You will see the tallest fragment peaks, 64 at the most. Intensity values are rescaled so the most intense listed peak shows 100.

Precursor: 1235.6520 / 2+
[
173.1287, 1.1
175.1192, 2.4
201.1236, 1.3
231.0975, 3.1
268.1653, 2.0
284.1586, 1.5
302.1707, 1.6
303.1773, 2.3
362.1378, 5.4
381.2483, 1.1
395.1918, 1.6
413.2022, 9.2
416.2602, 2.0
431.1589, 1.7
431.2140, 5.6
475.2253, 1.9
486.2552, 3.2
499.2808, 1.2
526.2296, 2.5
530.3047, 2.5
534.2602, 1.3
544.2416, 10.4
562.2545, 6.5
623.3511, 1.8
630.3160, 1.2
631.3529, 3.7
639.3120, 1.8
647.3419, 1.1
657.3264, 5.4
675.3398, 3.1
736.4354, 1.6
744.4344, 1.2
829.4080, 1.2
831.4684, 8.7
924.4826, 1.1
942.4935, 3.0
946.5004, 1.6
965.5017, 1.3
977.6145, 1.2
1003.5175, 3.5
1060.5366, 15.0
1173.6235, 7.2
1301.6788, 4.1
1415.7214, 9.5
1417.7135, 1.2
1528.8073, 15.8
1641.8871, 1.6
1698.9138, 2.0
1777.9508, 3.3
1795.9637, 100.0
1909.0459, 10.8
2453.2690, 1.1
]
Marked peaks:
175.1192 → y1 +R
303.1773 → y2 +Q
416.2602 → y3 +L
530.3047 → y4 +N
631.3529 → y5 +T
744.4344 → y6 +L
831.4684 → y7 +S
946.5004 → y8 +D
1003.5175 → y9 +G
1060.5366 → y10 +G
1173.6235 → y11 +L
1301.6788 → y12 +Q
1415.7214 → y13 +N
1528.8073 → y14 +L
1641.8871 → y15 +I
1698.9138 → y16 +G
1795.9637 → y17 +P
1909.0459 → y18 +L
201.1236 → b2 +SI
302.1707 → b3 +T
431.2140 → b4 +E
562.2545 → b5 +M
675.3398 → b6 +L
829.4080 → b8 +PG
942.4935 → b9 +I
1777.9508 → y17-H2O
284.1586 → b3-H2O
413.2022 → b4-H2O
544.2416 → b5-H2O
657.3264 → b6-H2O
924.4826 → b9-H2O
173.1287 → a2
534.2602 → a5
647.3419 → a6
231.0975 → int(TE)
268.1653 → int(LPG)
362.1378 → int(TEM)
381.2483 → int(LPGI)
475.2253 → int(ITEM)
623.3511 → int(PGILNQ)
Best candidate: SITEMLPGILNQLGGDSLTNLQR, 0.99
Chemical formula: C105H180N30O36S | Calculated mass: 2469.2897 Da | Share of listed intensity explained: 93% | From protein: Transcription factor BTF3 (NEMVEDRAFT_v1g202084, A7RTW0) | Precursor neutral mass: 2469.289 Da

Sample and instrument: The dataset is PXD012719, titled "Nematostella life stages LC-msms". The sample was sourced from Nematostella vectensis. Digestion of the proteins employed trypsin. The mass spectrometer was Q Exactive. Processing: isotope clusters collapsed and converted to charge 1; other peaks left as measured.